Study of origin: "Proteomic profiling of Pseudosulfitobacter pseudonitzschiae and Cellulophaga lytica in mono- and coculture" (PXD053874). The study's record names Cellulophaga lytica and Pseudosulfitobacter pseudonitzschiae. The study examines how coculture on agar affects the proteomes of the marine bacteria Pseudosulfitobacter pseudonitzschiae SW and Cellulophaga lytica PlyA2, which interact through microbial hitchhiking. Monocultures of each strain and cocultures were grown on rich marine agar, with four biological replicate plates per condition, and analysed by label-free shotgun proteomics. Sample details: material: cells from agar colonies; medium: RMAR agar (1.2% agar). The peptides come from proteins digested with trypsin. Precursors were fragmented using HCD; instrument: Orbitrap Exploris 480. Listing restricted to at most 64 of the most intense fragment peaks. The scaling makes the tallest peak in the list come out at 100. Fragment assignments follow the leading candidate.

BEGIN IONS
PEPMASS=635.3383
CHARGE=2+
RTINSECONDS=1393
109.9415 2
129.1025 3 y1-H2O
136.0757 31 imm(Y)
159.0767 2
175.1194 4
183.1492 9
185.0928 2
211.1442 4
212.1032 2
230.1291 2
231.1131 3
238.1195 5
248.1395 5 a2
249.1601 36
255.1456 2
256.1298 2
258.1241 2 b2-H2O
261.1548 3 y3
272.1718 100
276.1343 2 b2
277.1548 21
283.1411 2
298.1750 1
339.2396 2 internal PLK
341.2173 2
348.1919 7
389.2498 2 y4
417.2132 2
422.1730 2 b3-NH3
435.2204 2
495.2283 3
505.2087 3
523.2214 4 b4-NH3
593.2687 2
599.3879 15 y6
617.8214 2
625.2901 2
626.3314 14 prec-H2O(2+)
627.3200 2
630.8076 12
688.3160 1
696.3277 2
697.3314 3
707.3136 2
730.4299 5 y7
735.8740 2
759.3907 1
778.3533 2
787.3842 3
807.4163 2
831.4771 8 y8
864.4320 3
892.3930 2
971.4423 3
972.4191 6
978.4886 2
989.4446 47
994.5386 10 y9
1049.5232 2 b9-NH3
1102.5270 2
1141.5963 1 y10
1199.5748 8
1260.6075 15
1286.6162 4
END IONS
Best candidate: QFYTMPLKGGK (confident)
Modifications: none; Precursor error: +2.6 ppm; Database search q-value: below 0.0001; Source protein: Secreted dipeptidyl-peptidase IV family protein (Celly_0995, F0RE62); Location: 452-462; Species: Cellulophaga lytica; Neutral mass: 1268.662 Da; Stretches of unproven order: P6-L7, G9-K11
Likely also present: YLASPIPNANGPHVSDPR (3+, m/z 635.66): y1 at 175.1194, y2 at 272.1718, b2 at 277.1548, b3 at 348.1919, b4 at 435.2204, y7 at 807.4163, y8 at 864.4320, y12 at 1260.6075